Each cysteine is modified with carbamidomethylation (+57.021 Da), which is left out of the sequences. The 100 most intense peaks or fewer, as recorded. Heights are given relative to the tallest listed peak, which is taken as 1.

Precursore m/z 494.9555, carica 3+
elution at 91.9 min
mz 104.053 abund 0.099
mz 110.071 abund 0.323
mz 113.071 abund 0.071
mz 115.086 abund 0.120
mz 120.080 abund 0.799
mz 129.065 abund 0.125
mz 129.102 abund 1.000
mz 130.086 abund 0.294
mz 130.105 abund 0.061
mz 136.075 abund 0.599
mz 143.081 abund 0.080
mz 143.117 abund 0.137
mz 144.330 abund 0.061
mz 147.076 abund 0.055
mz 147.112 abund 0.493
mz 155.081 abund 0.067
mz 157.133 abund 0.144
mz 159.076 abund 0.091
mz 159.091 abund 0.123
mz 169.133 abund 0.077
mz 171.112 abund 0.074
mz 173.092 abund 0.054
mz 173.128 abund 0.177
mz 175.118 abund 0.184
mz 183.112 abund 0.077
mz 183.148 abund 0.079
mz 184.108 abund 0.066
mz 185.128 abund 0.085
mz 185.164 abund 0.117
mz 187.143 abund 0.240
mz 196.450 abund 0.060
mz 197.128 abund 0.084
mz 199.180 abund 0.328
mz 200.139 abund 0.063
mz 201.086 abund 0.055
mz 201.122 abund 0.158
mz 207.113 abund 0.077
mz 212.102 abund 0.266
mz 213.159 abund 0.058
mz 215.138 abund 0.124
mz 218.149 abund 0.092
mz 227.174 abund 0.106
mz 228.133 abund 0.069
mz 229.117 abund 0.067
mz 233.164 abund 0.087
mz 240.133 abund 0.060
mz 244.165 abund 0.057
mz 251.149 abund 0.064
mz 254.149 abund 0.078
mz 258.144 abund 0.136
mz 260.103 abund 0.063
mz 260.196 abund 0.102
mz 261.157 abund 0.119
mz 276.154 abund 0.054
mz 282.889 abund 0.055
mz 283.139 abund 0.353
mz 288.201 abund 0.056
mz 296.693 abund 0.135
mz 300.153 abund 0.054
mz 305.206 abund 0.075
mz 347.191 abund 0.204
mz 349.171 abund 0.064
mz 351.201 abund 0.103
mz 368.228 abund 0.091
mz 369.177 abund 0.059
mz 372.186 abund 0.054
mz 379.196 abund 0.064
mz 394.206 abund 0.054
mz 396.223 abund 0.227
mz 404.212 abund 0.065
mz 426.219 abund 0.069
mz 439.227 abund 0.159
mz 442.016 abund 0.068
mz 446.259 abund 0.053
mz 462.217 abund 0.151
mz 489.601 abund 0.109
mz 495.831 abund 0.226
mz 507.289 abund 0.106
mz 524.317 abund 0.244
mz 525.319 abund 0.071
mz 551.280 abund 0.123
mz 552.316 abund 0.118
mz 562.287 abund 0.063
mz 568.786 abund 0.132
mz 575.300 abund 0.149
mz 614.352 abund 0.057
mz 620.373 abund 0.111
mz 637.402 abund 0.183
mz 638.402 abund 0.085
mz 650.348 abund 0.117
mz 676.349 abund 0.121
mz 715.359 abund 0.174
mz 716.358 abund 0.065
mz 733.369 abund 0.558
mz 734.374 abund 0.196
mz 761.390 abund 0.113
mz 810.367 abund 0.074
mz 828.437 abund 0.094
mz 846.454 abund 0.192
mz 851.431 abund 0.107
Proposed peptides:
* LKPNALIGTLDAEK (0.99)
Modified residues: none; Formula: C66H115N17O21; Monoisotopic mass: 1481.8453 Da; Error: -0.5 ppm; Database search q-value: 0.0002; Organism: Sparus aurata; Order not fixed by the main ion series: L1-A5
Peak assignments: {"129.10": "y1-H2O", "130.09": "y1-NH3", "130.11": "y1-H2O isotope", "147.11": "y1", "254.15": "b5-NH3²⁺", "258.14": "y2-H2O", "276.15": "y2", "283.14": "int. PNA", "300.15": "int. LDA", "347.19": "y3", "396.22": "int. PNAL", "462.22": "y4", "507.29": "b5-NH3", "524.32": "b5", "525.32": "b5 isotope", "575.30": "y5", "620.37": "b6-NH3", "637.40": "b6", "638.40": "b6 isotope", "676.35": "y6", "715.36": "y7-H2O", "716.36": "y7-H2O isotope", "733.37": "y7", "734.37": "y7 isotope", "828.44": "y8-H2O", "846.45": "y8"}

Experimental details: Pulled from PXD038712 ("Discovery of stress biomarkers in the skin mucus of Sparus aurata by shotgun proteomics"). The biological source of the sample is Sparus aurata. Recorded for this sample: material: skin mucus; treatment: repeated net-handling. Protease: trypsin. Acquired on Q Exactive.